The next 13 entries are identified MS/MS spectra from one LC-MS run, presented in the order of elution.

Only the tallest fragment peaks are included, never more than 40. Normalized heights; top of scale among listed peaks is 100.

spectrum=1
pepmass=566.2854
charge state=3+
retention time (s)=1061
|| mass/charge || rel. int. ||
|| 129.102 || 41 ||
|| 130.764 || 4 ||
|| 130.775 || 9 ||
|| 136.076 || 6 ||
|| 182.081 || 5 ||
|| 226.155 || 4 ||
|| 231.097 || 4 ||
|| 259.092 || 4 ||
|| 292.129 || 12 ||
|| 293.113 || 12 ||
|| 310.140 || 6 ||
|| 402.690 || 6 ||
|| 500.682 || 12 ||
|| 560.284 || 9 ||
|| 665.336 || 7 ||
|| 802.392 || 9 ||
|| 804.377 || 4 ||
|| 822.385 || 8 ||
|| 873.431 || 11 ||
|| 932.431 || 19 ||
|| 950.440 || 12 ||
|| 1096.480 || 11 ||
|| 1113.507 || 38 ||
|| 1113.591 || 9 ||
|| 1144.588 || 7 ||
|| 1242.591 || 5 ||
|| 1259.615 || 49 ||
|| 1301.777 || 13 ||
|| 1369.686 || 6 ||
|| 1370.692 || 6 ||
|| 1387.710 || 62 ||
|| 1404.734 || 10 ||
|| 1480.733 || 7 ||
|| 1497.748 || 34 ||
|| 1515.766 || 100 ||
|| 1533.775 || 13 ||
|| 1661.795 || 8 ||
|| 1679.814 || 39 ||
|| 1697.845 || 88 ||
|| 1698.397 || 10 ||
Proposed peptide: HRRDQKWHDKQY [90%]
Modified residues: none | Monoisotopic mass: 1695.8342 Da | Share of listed intensity explained: 43% | Backbone bonds with an ion: 4 of 11 | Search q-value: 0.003
Interpreted peaks: 182.081 is y1; 310.140 is y2; 1144.588 is b8; 1259.615 is b9; 1387.710 is b10; 1515.766 is b11; 292.129 is y2-18; 293.113 is y2-17; 1242.591 is b9-17; 1370.692 is b10-17; 1497.748 is b11-18; 560.284 is prec-18^3; 136.076 is immonium Y

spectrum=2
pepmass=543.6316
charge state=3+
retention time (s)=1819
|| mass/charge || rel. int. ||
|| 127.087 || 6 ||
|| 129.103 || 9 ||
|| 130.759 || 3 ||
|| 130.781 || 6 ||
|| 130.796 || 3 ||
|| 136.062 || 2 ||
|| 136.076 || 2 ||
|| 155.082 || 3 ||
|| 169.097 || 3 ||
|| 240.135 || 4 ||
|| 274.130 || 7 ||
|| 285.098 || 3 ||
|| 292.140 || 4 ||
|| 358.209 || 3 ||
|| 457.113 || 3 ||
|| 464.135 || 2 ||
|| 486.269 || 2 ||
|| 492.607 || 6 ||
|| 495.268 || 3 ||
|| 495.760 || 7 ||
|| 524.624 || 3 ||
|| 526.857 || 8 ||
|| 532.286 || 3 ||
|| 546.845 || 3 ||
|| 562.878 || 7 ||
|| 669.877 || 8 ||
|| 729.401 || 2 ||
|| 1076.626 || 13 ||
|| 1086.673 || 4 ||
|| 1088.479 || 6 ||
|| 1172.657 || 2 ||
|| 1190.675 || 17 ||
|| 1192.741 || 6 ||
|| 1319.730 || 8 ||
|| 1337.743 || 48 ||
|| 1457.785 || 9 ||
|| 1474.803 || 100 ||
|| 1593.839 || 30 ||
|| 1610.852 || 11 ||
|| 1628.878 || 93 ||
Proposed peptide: GPHFNPLSRKHGGPK [90%]
Modified residues: none | Monoisotopic mass: 1627.8695 Da | Share of listed intensity explained: 71% | Backbone bonds with an ion: 7 of 14 | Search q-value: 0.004
Interpreted peaks: 358.209 is y4; 495.268 is y5; 1076.626 is y10; 1190.675 is y11; 1337.743 is y12; 1474.803 is y13; 524.624 is y14^3; 155.082 is b2; 292.140 is b3; 129.103 is y1-18; 1172.657 is y11-18; 1319.730 is y12-18; 1457.785 is y13-17; 274.130 is b3-18; 127.087 is a2; 1628.878 is prec

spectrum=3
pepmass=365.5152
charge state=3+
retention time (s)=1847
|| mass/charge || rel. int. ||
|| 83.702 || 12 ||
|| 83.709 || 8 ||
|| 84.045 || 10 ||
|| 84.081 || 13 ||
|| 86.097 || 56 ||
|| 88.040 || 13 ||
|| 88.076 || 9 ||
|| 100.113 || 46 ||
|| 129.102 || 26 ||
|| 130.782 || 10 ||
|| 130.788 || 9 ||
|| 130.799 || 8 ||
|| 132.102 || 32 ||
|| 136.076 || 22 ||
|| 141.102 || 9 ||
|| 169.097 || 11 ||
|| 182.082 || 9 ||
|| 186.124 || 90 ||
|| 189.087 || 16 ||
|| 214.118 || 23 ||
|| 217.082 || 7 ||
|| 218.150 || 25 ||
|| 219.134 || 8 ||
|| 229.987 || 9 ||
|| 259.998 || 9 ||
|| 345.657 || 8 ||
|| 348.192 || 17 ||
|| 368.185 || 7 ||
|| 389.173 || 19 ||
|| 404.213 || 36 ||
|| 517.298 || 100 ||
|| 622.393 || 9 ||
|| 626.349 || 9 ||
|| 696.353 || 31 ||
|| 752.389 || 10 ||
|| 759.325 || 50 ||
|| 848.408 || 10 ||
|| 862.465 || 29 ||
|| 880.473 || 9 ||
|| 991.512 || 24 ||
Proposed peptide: RHHSDGSVSL [90%]
Modified residues: none | Monoisotopic mass: 1093.5265 Da | Share of listed intensity explained: 21% | Backbone bonds with an ion: 4 of 9 | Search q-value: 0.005
Interpreted peaks: 132.102 is y1; 219.134 is y2; 345.657 is b6^2; 389.173 is b7^2; 759.325 is b7-18; 86.097 is immonium L/I; 88.040 is immonium D

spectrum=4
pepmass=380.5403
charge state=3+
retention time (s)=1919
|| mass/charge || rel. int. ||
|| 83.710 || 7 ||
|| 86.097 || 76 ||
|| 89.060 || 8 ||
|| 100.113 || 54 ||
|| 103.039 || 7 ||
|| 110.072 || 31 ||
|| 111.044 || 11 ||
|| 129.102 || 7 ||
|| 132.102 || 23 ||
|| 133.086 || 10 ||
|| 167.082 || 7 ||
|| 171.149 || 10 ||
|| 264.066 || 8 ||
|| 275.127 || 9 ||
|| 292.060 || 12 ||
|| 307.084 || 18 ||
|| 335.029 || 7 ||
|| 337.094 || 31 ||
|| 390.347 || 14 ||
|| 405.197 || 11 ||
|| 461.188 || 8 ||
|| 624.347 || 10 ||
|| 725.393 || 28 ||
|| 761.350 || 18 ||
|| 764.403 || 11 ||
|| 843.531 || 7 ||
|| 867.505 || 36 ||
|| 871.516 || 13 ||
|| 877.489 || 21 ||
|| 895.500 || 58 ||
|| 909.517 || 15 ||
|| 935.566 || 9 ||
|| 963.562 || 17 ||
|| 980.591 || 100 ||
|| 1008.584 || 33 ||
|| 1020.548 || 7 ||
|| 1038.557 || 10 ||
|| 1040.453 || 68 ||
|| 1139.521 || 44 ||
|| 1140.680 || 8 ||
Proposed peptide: TEALTSAKRY [90%]
Modified residues: none | Monoisotopic mass: 1138.5982 Da | Share of listed intensity explained: 17% | Backbone bonds with an ion: 4 of 9 | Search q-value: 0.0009
Interpreted peaks: 624.347 is y5; 725.393 is y6; 909.517 is y8; 1038.557 is y9; 1020.548 is y9-18; 86.097 is immonium L/I

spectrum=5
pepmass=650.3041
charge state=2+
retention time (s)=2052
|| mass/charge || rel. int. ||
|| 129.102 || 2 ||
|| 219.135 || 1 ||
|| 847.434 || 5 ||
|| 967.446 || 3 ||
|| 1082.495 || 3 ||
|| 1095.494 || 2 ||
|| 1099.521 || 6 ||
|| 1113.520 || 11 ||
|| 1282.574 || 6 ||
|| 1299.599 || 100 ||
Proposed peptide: AEHDRMARQW [90%]
Modified residues: none | Monoisotopic mass: 1298.5938 Da | Share of listed intensity explained: 85% | Backbone bonds with an ion: 4 of 9 | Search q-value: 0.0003
Interpreted peaks: 847.434 is y6; 1099.521 is y8; 967.446 is b8; 1095.494 is b9; 1082.495 is y8-17; 1299.599 is prec

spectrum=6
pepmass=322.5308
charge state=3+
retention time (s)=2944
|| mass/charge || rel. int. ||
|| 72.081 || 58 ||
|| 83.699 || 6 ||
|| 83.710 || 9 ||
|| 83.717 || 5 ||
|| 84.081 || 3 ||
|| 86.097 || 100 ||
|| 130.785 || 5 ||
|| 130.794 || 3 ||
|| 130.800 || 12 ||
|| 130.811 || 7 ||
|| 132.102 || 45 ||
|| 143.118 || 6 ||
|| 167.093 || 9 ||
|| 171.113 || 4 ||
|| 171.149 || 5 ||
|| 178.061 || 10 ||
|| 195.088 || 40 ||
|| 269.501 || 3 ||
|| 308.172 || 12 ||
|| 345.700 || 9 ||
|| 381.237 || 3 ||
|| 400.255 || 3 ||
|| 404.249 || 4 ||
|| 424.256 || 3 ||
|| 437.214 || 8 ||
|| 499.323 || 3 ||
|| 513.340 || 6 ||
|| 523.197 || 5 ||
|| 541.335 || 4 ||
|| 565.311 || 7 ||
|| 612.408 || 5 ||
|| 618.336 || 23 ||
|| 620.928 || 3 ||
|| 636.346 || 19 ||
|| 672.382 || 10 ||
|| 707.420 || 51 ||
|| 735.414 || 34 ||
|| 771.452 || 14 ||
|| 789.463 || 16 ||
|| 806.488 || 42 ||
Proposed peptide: GHLEKAVVL [99%]
Modified residues: none | Monoisotopic mass: 964.5706 Da | Share of listed intensity explained: 68% | Backbone bonds with an ion: 7 of 8 | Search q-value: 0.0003
Interpreted peaks: 132.102 is y1; 195.088 is b2; 308.172 is b3; 437.214 is b4; 565.311 is b5; 636.346 is b6; 735.414 is b7; 618.336 is b6-18; 167.093 is a2; 707.420 is a7; 143.118 is int(AV-28); 171.113 is int(AV); 72.081 is immonium V; 84.081 is immonium K-17; 86.097 is immonium L/I

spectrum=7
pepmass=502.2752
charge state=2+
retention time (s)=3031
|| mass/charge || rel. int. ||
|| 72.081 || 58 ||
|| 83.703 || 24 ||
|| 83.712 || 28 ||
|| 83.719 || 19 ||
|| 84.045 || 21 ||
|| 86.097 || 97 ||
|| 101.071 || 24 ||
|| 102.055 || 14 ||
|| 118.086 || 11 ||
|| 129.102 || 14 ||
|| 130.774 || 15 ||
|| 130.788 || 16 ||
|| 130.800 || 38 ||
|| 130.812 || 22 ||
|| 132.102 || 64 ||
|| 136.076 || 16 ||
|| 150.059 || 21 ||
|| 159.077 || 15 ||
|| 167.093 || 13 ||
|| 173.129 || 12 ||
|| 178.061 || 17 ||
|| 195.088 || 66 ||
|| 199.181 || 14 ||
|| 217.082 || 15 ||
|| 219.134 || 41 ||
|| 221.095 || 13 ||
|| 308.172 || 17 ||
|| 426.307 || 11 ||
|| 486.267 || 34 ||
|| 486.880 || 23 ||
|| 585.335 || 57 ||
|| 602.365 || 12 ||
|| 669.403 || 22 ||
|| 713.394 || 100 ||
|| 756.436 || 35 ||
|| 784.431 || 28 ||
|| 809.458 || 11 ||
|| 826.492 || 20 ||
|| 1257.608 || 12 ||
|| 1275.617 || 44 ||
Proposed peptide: GHLAKIYAM [98%]
Modified residues: none | Monoisotopic mass: 1002.5321 Da | Share of listed intensity explained: 23% | Backbone bonds with an ion: 4 of 8 | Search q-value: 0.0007
Interpreted peaks: 150.059 is y1; 221.095 is y2; 809.458 is y7; 195.088 is b2; 308.172 is b3; 167.093 is a2; 426.307 is int(LAKI); 86.097 is immonium L/I; 136.076 is immonium Y

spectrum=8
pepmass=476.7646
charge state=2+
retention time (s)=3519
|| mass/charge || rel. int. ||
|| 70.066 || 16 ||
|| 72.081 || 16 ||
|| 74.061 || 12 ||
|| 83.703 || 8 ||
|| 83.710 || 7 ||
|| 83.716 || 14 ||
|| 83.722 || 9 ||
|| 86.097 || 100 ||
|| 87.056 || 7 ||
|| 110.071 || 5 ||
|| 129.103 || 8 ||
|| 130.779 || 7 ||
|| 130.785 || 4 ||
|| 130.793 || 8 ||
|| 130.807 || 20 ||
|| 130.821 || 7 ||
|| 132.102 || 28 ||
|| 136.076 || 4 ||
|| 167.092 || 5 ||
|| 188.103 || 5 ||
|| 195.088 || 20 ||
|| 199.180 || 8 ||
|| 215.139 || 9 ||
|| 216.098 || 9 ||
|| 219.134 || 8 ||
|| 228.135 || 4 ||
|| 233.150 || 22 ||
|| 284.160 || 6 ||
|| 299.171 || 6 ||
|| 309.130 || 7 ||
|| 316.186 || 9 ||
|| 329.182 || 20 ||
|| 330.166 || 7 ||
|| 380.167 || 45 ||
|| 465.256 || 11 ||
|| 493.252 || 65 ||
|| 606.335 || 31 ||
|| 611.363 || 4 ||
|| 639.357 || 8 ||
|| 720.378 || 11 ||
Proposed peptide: GHNAIINTL [99%]
Modified residues: none | Monoisotopic mass: 951.5138 Da | Share of listed intensity explained: 71% | Backbone bonds with an ion: 7 of 8 | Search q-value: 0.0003
Interpreted peaks: 132.102 is y1; 233.150 is y2; 195.088 is b2; 309.130 is b3; 380.167 is b4; 493.252 is b5; 606.335 is b6; 720.378 is b7; 215.139 is y2-18; 329.182 is y3-18; 330.166 is y3-17; 167.092 is a2; 465.256 is a5; 188.103 is int(NT-28); 216.098 is int(NT); 228.135 is int(IN); 299.171 is int(NAI); 74.061 is immonium T; 86.097 is immonium L/I; 87.056 is immonium N; 110.071 is immonium H

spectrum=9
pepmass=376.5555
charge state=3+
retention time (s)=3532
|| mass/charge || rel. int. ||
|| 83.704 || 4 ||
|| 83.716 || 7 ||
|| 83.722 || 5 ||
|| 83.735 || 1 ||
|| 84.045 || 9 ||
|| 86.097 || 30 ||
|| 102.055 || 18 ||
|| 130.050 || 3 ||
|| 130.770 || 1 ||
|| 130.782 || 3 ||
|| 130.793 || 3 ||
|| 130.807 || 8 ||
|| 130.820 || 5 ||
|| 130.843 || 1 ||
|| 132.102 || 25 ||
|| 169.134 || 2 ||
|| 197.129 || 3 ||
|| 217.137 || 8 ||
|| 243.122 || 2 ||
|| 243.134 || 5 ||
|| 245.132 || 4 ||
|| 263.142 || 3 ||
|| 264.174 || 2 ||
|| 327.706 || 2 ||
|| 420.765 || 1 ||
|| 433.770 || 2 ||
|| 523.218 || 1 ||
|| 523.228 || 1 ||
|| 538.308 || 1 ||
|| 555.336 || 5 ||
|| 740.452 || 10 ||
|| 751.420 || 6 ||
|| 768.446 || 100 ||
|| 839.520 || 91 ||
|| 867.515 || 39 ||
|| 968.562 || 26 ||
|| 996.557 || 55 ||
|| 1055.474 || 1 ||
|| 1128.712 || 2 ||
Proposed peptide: RRIEVNVEL [90%]
Modified residues: none | Monoisotopic mass: 1126.6459 Da | Share of listed intensity explained: 85% | Backbone bonds with an ion: 5 of 8
Interpreted peaks: 132.102 is y1; 555.336 is b4; 327.706 is b5^2; 768.446 is b6; 867.515 is b7; 996.557 is b8; 243.134 is y2-18; 538.308 is b4-17; 751.420 is b6-17; 740.452 is a6; 839.520 is a7; 968.562 is a8; 84.045 is immonium E-18; 86.097 is immonium L/I; 102.055 is immonium E

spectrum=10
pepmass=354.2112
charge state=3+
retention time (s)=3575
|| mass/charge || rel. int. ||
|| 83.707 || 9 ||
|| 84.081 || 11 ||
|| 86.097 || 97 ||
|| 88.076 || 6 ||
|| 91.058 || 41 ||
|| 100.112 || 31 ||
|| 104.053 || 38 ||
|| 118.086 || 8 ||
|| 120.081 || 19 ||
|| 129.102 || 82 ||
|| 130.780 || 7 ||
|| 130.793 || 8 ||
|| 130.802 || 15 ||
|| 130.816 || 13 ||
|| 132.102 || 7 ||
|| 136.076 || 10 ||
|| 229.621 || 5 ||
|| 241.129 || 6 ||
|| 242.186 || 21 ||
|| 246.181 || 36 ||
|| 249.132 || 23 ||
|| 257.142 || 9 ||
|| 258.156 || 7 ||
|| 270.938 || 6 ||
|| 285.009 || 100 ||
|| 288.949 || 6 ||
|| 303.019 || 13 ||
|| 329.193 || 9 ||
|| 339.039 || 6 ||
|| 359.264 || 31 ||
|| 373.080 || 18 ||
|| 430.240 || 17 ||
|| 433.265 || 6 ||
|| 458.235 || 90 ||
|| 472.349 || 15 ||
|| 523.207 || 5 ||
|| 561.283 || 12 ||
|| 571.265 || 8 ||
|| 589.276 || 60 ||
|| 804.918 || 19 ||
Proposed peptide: TRAEMILKV [99%]
Modified residues: none | Monoisotopic mass: 1059.6111 Da | Share of listed intensity explained: 51% | Backbone bonds with an ion: 7 of 8 | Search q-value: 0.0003
Interpreted peaks: 118.086 is y1; 246.181 is y2; 359.264 is y3; 472.349 is y4; 258.156 is b2; 329.193 is b3; 458.235 is b4; 229.621 is b4^2; 589.276 is b5; 241.129 is b2-17; 571.265 is b5-18; 430.240 is a4; 561.283 is a5; 242.186 is int(LK); 84.081 is immonium K-17; 86.097 is immonium L/I; 104.053 is immonium M

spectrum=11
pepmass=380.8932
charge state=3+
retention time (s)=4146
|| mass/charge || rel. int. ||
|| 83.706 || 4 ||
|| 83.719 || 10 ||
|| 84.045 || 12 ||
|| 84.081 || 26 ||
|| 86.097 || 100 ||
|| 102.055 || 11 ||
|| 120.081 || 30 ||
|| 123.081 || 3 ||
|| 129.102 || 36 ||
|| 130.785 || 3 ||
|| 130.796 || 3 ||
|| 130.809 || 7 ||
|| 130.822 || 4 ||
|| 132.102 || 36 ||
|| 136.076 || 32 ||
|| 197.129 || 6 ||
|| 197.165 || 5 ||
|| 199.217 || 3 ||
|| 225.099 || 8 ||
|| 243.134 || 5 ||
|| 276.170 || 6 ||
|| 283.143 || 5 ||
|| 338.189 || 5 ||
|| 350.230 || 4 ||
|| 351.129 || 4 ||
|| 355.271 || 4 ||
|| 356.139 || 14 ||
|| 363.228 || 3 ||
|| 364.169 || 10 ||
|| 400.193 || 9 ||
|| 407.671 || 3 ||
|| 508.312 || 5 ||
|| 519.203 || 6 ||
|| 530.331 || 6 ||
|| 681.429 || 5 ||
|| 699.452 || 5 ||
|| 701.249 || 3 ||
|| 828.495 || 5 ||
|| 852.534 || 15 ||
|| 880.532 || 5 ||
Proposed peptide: KLLSKFYEL [90%]
Modified residues: none | Monoisotopic mass: 1139.6590 Da | Share of listed intensity explained: 62% | Backbone bonds with an ion: 3 of 8 | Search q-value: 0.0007
Interpreted peaks: 132.102 is y1; 355.271 is b3; 880.532 is b7; 243.134 is y2-18; 699.452 is b6-18; 350.230 is b6-18^2; 852.534 is a7; 276.170 is int(KF); 84.045 is immonium E-18; 84.081 is immonium K-17; 86.097 is immonium L/I; 102.055 is immonium E; 120.081 is immonium F; 136.076 is immonium Y

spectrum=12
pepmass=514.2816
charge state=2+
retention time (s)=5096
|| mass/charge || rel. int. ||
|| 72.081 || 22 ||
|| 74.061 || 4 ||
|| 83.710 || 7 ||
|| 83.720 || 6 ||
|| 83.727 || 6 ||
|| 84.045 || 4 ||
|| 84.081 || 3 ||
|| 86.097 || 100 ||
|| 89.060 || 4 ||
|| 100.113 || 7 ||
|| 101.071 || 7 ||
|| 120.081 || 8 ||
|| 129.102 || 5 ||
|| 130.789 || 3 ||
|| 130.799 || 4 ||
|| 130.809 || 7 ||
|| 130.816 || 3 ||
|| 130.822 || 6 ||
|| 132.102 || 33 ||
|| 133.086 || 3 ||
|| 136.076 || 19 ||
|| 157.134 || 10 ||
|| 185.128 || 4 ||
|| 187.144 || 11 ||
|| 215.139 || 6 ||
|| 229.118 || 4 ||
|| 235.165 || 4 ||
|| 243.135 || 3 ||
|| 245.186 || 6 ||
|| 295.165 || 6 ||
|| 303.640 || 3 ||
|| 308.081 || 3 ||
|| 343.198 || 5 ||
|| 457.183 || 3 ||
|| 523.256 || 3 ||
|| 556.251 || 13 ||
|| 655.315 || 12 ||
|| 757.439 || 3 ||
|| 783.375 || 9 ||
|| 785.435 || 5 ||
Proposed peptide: GHFDVVQLL [99%]
Modified residues: none | Monoisotopic mass: 1026.5498 Da | Share of listed intensity explained: 57% | Backbone bonds with an ion: 5 of 8 | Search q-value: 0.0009
Interpreted peaks: 132.102 is y1; 245.186 is y2; 457.183 is b4; 556.251 is b5; 655.315 is b6; 783.375 is b7; 72.081 is immonium V; 84.045 is immonium Q-17; 86.097 is immonium L/I; 101.071 is immonium Q; 120.081 is immonium F

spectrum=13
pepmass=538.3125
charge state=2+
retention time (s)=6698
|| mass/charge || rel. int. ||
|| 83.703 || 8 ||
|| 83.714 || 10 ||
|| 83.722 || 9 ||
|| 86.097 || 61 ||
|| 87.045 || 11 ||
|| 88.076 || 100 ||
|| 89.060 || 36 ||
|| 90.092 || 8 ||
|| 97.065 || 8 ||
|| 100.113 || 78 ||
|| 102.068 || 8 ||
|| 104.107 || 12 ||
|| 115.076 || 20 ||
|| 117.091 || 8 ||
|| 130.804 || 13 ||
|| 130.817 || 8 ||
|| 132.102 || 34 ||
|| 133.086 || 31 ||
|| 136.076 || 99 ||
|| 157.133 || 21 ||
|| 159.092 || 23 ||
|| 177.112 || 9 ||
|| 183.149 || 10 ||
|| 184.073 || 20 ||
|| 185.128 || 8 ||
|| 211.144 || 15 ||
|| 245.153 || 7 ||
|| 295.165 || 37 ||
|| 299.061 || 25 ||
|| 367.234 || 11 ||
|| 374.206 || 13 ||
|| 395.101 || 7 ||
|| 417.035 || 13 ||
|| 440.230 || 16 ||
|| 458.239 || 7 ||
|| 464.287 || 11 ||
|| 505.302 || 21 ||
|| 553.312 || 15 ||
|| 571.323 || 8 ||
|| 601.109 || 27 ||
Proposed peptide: ALWSLPLYL [99%]
Modified residues: none | Monoisotopic mass: 1074.6114 Da | Share of listed intensity explained: 41% | Backbone bonds with an ion: 5 of 8 | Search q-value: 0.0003
Interpreted peaks: 132.102 is y1; 295.165 is y2; 505.302 is y4; 185.128 is b2; 458.239 is b4; 571.323 is b5; 440.230 is b4-18; 553.312 is b5-18; 157.133 is a2; 374.206 is int(PLY); 86.097 is immonium L/I; 136.076 is immonium Y; 159.092 is immonium W

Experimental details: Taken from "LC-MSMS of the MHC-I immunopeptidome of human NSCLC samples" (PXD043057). The analysed material came from Homo sapiens. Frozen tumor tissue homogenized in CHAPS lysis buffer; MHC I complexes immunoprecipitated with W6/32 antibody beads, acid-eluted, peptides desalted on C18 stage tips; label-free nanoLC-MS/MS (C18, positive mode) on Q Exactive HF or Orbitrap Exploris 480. Conditions of this sample: material: lung tumor tissue; clinical group: non-small cell lung carcinoma; extract: MHC class I immunoprecipitation (W6/32), eluted peptides. Enzyme: none (no digestion step).